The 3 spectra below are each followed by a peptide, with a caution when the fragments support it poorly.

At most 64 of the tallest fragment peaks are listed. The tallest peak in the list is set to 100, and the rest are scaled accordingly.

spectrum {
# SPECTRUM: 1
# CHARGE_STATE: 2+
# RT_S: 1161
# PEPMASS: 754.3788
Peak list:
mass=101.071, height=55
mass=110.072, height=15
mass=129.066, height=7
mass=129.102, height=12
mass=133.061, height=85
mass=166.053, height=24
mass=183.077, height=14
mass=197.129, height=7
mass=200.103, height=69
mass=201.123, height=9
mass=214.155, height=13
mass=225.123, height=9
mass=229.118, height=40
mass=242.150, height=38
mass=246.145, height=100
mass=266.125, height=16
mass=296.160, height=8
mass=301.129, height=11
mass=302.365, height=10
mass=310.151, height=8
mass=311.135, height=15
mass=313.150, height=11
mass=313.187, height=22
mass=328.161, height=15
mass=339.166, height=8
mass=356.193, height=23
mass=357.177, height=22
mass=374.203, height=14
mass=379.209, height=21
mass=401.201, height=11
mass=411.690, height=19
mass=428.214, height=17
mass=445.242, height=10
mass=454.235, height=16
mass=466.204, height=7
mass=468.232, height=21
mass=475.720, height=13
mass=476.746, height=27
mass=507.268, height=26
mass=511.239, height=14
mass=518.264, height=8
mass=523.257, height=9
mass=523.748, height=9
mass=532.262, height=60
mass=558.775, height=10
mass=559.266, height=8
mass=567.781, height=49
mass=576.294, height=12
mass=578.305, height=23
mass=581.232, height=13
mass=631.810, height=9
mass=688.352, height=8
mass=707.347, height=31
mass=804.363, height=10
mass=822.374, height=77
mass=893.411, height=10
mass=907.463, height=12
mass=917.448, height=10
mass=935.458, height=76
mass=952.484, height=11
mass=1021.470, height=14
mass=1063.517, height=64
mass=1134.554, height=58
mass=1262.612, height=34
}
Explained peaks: Imm-Q = 101.07, Imm-H = 110.07, y1 = 133.06, int(QA) = 200.10, a2 = 214.16, b2-NH3 = 225.12, y2-NH3 = 229.12, b2 = 242.15, y2 = 246.15, int(QH) = 266.13, int(LQA) = 313.19, int(QAQ) = 328.16, y3-H2O = 356.19, y3-NH3 = 357.18, y3 = 374.20, b3 = 379.21, b7 2+ = 411.69, y4-NH3 = 428.21, y4 = 445.24, int(HQAE) = 466.20, b8 2+ = 468.23, b4 = 507.27, b9-H2O 2+ = 523.26, b9-NH3 2+ = 523.75, b9 2+ = 532.26, b10-H2O 2+ = 558.78, b10-NH3 2+ = 559.27, b10 2+ = 567.78, b5 = 578.31, b11 2+ = 631.81, b12 2+ = 688.35, b6 = 707.35, b7-H2O = 804.36, b7 = 822.37, a8 = 907.46, b8-H2O = 917.45, b8 = 935.46, b9 = 1063.52, b10 = 1134.55, b11 = 1262.61
Shortlist:
1. LQHQAEDLQAQLN [confident, 99%]
Monoisotopic mass: 1506.7427 Da
Source protein: UPF0422 protein lpg2959 (lpg2959, Q5ZRC3)

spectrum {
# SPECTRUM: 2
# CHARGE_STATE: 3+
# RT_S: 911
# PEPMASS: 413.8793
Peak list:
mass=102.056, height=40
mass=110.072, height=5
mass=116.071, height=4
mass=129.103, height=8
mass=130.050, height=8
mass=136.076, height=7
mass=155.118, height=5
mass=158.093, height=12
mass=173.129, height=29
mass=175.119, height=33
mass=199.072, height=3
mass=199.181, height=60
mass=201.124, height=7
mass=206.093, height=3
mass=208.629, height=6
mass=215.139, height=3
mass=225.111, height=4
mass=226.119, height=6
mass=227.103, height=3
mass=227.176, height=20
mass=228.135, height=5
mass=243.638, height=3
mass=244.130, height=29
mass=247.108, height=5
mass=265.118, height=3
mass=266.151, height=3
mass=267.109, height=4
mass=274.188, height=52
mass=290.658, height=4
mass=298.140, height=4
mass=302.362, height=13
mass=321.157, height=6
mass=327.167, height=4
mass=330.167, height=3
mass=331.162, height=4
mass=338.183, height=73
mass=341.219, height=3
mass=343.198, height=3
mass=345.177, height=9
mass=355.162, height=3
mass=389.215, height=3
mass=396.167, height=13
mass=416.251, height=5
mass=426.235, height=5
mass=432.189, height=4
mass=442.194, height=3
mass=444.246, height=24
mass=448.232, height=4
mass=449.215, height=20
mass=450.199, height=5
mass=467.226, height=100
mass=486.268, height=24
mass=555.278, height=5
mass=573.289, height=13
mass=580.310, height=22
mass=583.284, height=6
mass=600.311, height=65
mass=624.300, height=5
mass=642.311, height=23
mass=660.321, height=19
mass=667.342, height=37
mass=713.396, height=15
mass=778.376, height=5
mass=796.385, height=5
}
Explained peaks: Imm-E = 102.06, Imm-Y = 136.08, y1-NH3 = 158.09, int(TV-CO) = 173.13, y1 = 175.12, int(TV) = 201.12, y3-H2O 2+ = 225.11, b2-H2O = 226.12, b2-NH3 = 227.10, b2 = 244.13, y4 2+ = 290.66, y2-NH3 = 321.16, b3-H2O = 327.17, int(TVE) = 330.17, y2 = 338.18, b3 = 345.18, a4 = 416.25, b4-H2O = 426.24, b4 = 444.25, y7 2+ = 448.23, y3-H2O = 449.22, y3-NH3 = 450.20, y3 = 467.23, b5-H2O = 555.28, b5 = 573.29, y4 = 580.31, b6-H2O = 642.31, b6 = 660.32, y5 = 667.34, y6-H2O = 778.38, y6 = 796.39
Shortlist:
1. KDTVESIEYR [possible, 50%]
2. KDTVESLEYR [possible, 50%]
Mass alone cannot separate the I and L versions.

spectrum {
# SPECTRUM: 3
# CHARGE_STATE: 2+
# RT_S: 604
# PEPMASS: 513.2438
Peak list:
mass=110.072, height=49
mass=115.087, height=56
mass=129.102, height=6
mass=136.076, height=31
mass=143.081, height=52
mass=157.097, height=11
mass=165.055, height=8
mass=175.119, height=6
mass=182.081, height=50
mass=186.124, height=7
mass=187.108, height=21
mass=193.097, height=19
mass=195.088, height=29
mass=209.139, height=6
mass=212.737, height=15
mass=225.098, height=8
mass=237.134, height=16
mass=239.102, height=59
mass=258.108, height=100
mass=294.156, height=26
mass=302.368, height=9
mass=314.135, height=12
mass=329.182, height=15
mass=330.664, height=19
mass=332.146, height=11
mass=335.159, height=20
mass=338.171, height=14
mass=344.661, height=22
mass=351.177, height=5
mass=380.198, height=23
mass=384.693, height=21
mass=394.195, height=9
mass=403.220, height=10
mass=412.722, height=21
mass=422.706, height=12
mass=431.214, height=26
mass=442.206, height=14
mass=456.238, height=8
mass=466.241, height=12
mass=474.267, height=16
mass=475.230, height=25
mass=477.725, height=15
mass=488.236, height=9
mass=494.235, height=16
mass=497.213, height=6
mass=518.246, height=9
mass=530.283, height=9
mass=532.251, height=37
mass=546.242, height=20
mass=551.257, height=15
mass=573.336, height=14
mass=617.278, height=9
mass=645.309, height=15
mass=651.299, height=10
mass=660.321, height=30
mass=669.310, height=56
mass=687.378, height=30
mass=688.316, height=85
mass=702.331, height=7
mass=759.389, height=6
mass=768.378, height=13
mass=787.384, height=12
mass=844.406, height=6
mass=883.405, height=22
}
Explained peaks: Imm-H = 110.07, a2 = 115.09, int(VG-CO) = 129.10, Imm-Y = 136.08, b2 = 143.08, int(VG) = 157.10, y1 = 182.08, int(HG) = 195.09, int(VH-CO) = 209.14, int(VH) = 237.13, y2 = 239.10, b3 = 258.11, int(VHG) = 294.16, int(HGH) = 332.15, y6 2+ = 335.16, y3 = 338.17, b7 2+ = 344.66, int(GHVG) = 351.18, y7 2+ = 384.69, b8 2+ = 394.20, b9 2+ = 422.71, int(VHGH) = 431.21, y8 2+ = 442.21, a5 = 466.24, y4 = 475.23, y9 2+ = 477.73, b5 = 494.24, y5 = 532.25, b6 = 551.26, a7 = 660.32, y6 = 669.31, b7 = 688.32, a8 = 759.39, y7 = 768.38, b8 = 787.38, b9 = 844.41, y8 = 883.41
Shortlist:
1. AADVHGHVGY [confident, 99%]
Monoisotopic mass: 1024.4726 Da
Source protein: UPF0422 protein lpg2959 (lpg2959, Q5ZRC3)

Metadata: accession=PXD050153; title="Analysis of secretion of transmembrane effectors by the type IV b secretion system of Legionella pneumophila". Source species: Legionella pneumophila. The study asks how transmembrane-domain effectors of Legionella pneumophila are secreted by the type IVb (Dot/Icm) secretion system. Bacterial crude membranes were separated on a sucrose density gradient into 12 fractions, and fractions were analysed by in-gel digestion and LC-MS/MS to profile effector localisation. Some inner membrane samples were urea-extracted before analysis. The sample was digested using trypsin. Measured on Q Exactive (HCD).